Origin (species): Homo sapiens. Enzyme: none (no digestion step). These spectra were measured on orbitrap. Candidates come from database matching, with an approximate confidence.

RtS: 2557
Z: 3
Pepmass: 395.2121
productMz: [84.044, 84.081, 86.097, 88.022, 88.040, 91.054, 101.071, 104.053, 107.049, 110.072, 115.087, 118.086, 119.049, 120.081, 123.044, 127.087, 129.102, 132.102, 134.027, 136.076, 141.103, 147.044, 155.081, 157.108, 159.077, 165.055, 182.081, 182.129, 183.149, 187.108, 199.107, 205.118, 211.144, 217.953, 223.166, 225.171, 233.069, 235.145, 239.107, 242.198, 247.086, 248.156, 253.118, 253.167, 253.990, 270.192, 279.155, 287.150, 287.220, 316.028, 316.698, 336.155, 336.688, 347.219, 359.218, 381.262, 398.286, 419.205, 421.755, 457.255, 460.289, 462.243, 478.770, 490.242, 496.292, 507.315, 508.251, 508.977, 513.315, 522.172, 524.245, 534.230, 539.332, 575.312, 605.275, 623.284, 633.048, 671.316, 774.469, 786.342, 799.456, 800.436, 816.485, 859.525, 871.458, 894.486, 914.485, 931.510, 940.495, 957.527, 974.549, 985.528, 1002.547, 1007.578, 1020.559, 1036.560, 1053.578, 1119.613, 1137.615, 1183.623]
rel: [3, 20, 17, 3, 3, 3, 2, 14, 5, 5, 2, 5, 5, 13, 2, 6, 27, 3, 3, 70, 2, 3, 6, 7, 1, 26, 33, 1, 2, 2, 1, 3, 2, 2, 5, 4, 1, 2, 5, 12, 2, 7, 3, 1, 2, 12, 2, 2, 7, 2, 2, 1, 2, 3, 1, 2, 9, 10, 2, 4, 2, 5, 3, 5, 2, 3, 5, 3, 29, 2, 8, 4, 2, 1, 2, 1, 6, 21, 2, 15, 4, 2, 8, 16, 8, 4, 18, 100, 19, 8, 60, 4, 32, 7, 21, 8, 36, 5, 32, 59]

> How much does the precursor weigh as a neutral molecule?
1182.614 Da, which is the difference m/z − 1.00728 multiplied by 3.

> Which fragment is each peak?
* 182.081 = y1 +Y
* 253.118 = y2 +A
* 524.245 = y4 +RD
* 671.316 = y5 +F
* 786.342 = y6 +D
* 270.192 = b2 +RL
* 398.286 = b3 +K
* 513.315 = b4 +D
* 816.485 = b6 +FR
* 931.510 = b7 +D
* 1002.547 = b8 +A
* 253.167 = b2-NH3
* 127.087 = b2-NH3++
* 381.262 = b3-NH3
* 496.292 = b4-NH3
* 248.156 = b4-H2O++
* 799.456 = b6-NH3
* 914.485 = b7-NH3
* 457.255 = b7-H2O++
* 985.528 = b8-NH3
* 242.198 = a2
* 974.549 = a8
* 1183.623 = p
* 419.205 = internal DFR
* 490.242 = internal FRDA
* 534.230 = internal DFRD
* 84.081 = imm K-NH3
* 86.097 = imm L/I
* 88.040 = imm D
* 120.081 = imm F
* 136.076 = imm Y

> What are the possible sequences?
RLKDFRDAY
ID confidence: 0.99
Other possibilities: nothing close

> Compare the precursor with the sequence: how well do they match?
Calculated m/z: 395.2121; error: -0.1 ppm.